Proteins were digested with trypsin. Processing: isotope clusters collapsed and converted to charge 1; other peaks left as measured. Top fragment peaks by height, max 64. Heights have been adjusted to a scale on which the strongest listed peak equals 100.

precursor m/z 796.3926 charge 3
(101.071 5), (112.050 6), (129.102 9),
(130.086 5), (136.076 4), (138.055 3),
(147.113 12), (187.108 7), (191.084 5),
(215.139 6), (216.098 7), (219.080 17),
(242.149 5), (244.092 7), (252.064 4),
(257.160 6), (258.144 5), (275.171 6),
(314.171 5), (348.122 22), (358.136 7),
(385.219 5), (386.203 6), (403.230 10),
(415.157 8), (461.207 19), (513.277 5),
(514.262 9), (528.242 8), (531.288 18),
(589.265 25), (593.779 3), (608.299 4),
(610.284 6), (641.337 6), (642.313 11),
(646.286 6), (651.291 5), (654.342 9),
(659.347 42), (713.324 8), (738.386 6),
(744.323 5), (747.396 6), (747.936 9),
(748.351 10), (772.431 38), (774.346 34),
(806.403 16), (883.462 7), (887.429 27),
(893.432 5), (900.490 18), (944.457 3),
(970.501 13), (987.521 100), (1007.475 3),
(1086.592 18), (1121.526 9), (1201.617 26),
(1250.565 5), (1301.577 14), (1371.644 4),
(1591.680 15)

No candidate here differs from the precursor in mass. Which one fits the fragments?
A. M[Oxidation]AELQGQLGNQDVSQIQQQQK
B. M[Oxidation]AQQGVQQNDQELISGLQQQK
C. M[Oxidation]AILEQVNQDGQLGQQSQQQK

The answer is A.

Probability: 99%
Assigned peaks: {"y8": 987.521, "y5": 659.347, "y6": 772.431, "b7": 774.346, "b8": 887.429, "y10": 1201.617, "b5": 589.265, "b3": 348.122, "b4": 461.207, "y4": 531.288, "y7": 900.490, "y9": 1086.592, "b2": 219.080, "b12": 1301.577, "y8-NH3": 970.501, "y1": 147.113, "y3": 403.230, "y4-NH3": 514.262, "y1-H2O": 129.102, "int GNQD": 415.157, "int QD": 244.092, "y7-NH3": 883.462, "int VS": 187.108, "int NQD": 358.136, "int SQ": 216.098, "y2": 275.171, "b6": 646.286, "y3-NH3": 386.203, "y2-H2O": 257.160, "int LQ": 242.149, "immonium Q": 101.071, "y3-H2O": 385.219, "y4-H2O": 513.277, "int AEL": 314.171, "a2": 191.084, "y1-NH3": 130.086, "y2-NH3": 258.144, "b9": 944.457}